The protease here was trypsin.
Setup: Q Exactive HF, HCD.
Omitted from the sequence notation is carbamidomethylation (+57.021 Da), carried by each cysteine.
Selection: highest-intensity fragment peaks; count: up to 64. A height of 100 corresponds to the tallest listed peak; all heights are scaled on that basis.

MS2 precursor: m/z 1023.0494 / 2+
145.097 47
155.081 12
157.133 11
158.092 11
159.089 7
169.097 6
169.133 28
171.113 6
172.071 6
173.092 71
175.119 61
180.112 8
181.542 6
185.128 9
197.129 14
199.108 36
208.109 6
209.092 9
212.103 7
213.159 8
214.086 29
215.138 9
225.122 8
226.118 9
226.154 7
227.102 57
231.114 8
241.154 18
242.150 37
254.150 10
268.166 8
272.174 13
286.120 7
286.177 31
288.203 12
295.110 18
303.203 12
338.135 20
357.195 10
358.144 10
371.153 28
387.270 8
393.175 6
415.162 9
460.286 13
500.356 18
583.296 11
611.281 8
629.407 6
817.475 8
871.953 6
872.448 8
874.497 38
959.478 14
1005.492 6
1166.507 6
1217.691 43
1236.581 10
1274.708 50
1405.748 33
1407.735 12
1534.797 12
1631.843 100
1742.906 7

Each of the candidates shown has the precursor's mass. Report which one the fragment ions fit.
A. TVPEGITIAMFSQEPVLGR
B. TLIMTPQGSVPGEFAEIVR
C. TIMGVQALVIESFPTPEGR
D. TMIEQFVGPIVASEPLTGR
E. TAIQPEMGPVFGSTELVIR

E, that is, TAIQPEMGPVFGSTELVIR. A count of matched b and y ions gives 1 for A, 3 for B, 2 for C, 1 for D and 13 for E.

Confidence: 99%
Assigned peaks: [(175.119, "y1"), (288.203, "y2"), (387.270, "y3"), (500.356, "y4"), (817.475, "y7"), (874.497, "y8"), (1217.691, "y11"), (1274.708, "y12"), (1405.748, "y13"), (1534.797, "y14"), (1631.843, "y15"), (173.092, "b2"), (286.177, "b3"), (158.092, "y1-NH3"), (155.081, "b2-H2O"), (268.166, "b3-H2O"), (145.097, "a2"), (157.133, "int. AI-CO"), (169.133, "int. PV-CO"), (185.128, "int. AI"), (197.129, "int. PV"), (199.108, "int. PE-CO"), (209.092, "int. PE-H2O"), (213.159, "int. LV"), (226.118, "int. QP"), (227.102, "int. PE"), (242.150, "int. IQ"), (254.150, "int. GPV"), (286.120, "int. MGP"), (358.144, "int. PEM"), (393.175, "int. FGST"), (415.162, "int. PEMG"), (611.281, "int. PEMGPV")]